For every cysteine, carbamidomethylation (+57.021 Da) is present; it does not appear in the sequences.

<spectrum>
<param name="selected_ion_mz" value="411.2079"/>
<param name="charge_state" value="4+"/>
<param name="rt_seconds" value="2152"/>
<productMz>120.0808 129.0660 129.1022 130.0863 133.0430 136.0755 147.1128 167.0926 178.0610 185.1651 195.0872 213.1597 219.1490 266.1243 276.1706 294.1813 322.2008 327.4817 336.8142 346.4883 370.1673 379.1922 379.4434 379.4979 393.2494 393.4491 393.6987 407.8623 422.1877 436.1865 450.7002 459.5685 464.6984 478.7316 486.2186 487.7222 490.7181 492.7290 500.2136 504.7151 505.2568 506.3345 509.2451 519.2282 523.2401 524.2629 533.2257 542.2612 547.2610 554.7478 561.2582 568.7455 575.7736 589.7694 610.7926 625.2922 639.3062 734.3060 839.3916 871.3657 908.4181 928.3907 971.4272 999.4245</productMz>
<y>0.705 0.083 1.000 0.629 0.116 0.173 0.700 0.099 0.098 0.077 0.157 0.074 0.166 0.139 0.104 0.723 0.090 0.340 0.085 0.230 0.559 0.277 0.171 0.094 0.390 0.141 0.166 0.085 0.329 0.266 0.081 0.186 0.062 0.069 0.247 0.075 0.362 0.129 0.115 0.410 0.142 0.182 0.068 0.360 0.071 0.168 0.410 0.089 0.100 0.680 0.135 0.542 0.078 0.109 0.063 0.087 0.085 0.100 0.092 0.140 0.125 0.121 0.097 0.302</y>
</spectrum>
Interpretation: AGHLRCSGCHIVFK [0.99]
Calculated mass: 1640.8028 Da | Share of listed intensity explained: 52%
Interpreted peaks:
147.1128: y1
294.1813: y2
393.2494: y3
506.3345: y4
322.2008: y5++
459.5685: y11+++
505.2568: y12+++
379.1922: y12++++
524.2629: y13+++
393.4491: y13++++
129.0660: b2
266.1243: b3
839.3916: b8
999.4245: b9
500.2136: b9++
568.7455: b10++
379.4979: b10+++
625.2922: b11++
129.1022: y1-H2O
130.0863: y1-NH3
276.1706: y2-H2O
393.6987: y6-NH3++
971.4272: a9
120.0808: imm(F)
133.0430: imm(C(cam))
379.4434: y12++++ isotope

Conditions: Peptides were produced with trypsin as the protease. Instrument: Orbitrap Exploris 480, HCD.